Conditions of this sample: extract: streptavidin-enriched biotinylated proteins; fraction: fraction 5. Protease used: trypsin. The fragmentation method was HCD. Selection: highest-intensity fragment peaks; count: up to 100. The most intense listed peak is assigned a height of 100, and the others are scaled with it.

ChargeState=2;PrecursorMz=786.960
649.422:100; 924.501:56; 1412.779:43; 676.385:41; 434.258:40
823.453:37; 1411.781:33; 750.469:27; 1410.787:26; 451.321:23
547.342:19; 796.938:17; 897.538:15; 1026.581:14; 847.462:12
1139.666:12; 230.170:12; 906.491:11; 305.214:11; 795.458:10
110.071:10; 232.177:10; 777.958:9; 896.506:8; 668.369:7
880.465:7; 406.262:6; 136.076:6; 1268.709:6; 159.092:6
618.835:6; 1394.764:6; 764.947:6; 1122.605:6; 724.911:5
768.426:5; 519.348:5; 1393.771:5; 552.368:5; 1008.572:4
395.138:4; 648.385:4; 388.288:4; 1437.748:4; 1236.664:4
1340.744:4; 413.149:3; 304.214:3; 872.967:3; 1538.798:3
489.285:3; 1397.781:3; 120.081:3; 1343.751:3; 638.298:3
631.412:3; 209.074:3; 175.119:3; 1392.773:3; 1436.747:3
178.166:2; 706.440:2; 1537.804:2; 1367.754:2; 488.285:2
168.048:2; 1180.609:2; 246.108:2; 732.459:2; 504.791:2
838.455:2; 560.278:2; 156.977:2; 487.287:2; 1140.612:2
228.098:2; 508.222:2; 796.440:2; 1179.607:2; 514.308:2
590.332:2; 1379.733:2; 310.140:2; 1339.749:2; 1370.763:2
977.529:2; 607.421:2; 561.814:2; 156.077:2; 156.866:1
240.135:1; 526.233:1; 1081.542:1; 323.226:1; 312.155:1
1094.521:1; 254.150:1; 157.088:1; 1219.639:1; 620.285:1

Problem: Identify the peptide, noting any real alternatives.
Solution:
* [+304.2071]-EIEFTPTK[+304.2071]	confident

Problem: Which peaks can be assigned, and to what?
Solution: 649.422 [y3], 924.501 [b5], 676.385 [b3], 434.258 [b1], 823.453 [b4], 750.469 [y4], 451.321 [y1], 547.342 [b2], 897.538 [y5], 1026.581 [y6], 1139.666 [y7], 906.491 [b5-H2O], 305.214 [whole tag], 795.458 [a4], 777.958 [p-H2O^2], 896.506 [a5], 406.262 [a1], 1122.605 [b7], 519.348 [a2], 552.368 [y2], 1008.572 [y6-H2O], 648.385 [a3], 120.081 [immonium F], 631.412 [y3-H2O], 732.459 [y4-H2O], 504.791 [y6-H2O^2]

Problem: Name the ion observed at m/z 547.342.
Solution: The peak at m/z 547.342 comes from b2, that is, the first 2 residues (EI), charge 1+.

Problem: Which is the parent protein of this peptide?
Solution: Acetyl-CoA carboxylase 2 (Acacb, E9Q4Z2), residues 2023 to 2030.